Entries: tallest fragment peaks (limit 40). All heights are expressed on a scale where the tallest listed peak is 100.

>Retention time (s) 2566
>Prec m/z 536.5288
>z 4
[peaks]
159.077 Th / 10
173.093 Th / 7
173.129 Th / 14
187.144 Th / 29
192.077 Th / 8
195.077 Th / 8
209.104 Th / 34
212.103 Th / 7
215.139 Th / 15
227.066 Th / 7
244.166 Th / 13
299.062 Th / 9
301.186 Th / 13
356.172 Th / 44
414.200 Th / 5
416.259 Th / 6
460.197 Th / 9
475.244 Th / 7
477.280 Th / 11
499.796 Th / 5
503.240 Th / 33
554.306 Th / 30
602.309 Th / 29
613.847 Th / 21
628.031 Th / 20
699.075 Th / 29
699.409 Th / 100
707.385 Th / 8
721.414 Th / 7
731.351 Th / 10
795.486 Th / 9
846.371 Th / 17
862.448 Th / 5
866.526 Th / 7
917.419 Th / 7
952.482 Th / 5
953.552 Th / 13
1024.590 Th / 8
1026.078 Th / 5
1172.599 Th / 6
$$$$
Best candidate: AHFFVEDATTASALKGVNHK - very strong
Modifications: none
Chemical formula: C96H147N27O29
Matched intensity: 47%
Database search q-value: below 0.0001
Peak labels:
554.306: y5
795.486: y7
866.526: y8
953.552: y9
477.280: y9(2+)
1024.590: y10
613.847: y12(2+)
209.104: b2
356.172: b3
503.240: b4
602.309: b5
731.351: b6
846.371: b7
917.419: b8
475.244: a4
159.077: internal AS
173.093: internal AT

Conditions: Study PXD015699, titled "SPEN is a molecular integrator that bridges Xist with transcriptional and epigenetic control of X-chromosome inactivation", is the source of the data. The sample originates from Mus musculus. Experimental condition: material: nuclear extract; extract: GFP-trap immunoprecipitate. Proteolysis was carried out with trypsin. Setup: Q Exactive HF-X, HCD.